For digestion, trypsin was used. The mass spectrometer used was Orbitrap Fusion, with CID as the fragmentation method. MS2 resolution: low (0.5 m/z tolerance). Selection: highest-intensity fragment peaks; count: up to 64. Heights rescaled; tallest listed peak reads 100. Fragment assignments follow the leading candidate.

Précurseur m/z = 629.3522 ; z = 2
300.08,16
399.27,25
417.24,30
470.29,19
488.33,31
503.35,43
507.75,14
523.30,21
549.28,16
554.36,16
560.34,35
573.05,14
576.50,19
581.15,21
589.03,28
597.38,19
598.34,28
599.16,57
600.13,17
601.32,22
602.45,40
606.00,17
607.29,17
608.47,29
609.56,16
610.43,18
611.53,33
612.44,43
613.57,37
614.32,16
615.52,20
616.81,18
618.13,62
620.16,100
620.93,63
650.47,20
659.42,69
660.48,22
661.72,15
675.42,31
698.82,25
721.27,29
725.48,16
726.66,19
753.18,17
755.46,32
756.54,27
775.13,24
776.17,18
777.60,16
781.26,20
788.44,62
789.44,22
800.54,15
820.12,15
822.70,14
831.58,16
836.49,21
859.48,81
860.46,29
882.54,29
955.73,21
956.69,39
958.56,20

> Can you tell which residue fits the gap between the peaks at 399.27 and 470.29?
The peaks are 71.02 apart, matching alanine (A) with residue mass 71.04.

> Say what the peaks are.
ion	m/z
y4+	503.35
y5+	602.45
y6+	659.42
y7+	788.44
y8+	859.48
y9+	958.56
y11++	573.05
b3+	300.08
b4+	399.27
b5+	470.29
b8+	755.46
p-H2O++	620.16
y6+ isotope	660.48
y7+ isotope	789.44
y8+ isotope	860.46

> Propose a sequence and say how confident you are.
LGEVAEGVNTLR (confidence 0.99)

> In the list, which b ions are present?
b3, b4, b5 and b8.

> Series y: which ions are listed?
y4, y5, y6, y7, y8, y9 and y11.